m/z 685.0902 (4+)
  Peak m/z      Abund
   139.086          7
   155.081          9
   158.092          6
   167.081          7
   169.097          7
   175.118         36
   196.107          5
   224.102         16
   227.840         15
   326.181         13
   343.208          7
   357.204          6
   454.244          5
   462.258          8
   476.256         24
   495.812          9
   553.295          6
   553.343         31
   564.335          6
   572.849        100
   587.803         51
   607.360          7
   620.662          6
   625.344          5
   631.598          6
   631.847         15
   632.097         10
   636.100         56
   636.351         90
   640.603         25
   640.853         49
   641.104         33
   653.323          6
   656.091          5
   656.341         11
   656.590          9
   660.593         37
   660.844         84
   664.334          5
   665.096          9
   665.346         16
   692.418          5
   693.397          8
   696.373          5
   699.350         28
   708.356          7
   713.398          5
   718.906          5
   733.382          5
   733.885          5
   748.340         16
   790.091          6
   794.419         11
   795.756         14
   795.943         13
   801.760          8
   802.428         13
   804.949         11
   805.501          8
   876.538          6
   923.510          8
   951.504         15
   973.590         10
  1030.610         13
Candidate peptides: {"(tmtpro)-HRDTHPGS(ph)PGS(ph)PGPALRPLPAR": "90%"}
PTMs: a TMTpro tag on the N-terminus, phosphorylation on S8 and phosphorylation on S11 | Theoretical neutral mass: 2736.3335 Da | Error: -0.7 ppm | Intensity explained: 51% | Bond coverage: 10 of 21
Peaks accounted for: 572.849 y11 2+ | 660.844 precursor-H3PO4 4+ isotope | 587.803 b8-H3PO4 2+ | 660.593 precursor-H3PO4 4+ | 175.118 y1 | 553.343 y5 | 476.256 b5 2+ | 748.340 b11-H3PO4 2+ | 951.504 b5 | 1030.610 y10-NH3 | 326.181 y3-NH3 | 656.341 y12 2+ | 973.590 y9-NH3 | 495.812 y9 2+ | 155.081 internal PG | 923.510 a5 | 805.501 y7-NH3 | 607.360 y12-H3PO4 2+ | 343.208 y3 | 169.097 internal PA | 158.092 y1-NH3 | 553.295 b7 2+ | 564.335 y11-NH3 2+ | 876.538 y8-NH3 | 357.204 b3 2+ | 692.418 y6-NH3 | 733.885 y14 2+ isotope | 733.382 y14 2+ | 713.398 b3 | 696.373 b3-NH3

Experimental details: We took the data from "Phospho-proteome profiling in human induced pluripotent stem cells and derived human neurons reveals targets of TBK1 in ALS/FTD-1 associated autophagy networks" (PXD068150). Sampled organism(s): Homo sapiens. Recorded for this sample: method: TMTpro 18-plex, Orbitrap HCD MS2. Digestion protease: trypsin. Method used for fragmentation: HCD.